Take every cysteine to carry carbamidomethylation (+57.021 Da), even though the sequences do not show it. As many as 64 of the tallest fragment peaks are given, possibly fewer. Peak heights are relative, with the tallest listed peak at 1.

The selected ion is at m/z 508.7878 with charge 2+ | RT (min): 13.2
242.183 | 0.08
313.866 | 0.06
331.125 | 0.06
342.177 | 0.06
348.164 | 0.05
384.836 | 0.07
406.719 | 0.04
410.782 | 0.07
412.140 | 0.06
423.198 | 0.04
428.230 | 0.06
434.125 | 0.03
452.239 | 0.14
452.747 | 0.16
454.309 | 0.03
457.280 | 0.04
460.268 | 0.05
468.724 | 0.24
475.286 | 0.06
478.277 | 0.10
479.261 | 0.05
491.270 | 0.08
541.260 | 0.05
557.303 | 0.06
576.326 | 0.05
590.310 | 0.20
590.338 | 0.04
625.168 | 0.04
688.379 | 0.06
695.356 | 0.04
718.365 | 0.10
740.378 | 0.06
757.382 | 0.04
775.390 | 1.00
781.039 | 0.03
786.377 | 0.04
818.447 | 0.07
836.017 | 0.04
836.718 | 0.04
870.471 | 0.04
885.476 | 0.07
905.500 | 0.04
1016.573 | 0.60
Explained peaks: y(4)+ 475.286, y(5)+ 590.310, y(6)+ 718.365, y(7)+ 775.390, y(8)++ 452.239, b(2)+ 242.183, b(7)+ 757.382, b(8)+ 870.471, y(4)-H2O+ 457.280, y(8)-H2O+ 885.476, precursor+ 1016.573, DQS internal 331.125
Candidate: LKGQDQSLK (0.99)
Modified residues: none; Formula: C43H77N13O15; Theoretical neutral mass: 1015.5662 Da; Mass error: -5.1 ppm; Share of listed intensity explained: 56%; Organism: Caulobacter vibrioides; Neutral mass: 1015.561 Da

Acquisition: Sample origin: Caulobacter vibrioides NA1000. Recorded for this sample: strain: NA1000; medium: PYE. The peptides come from proteins digested with trypsin. Measurements were performed with timsTOF Pro as the instrument.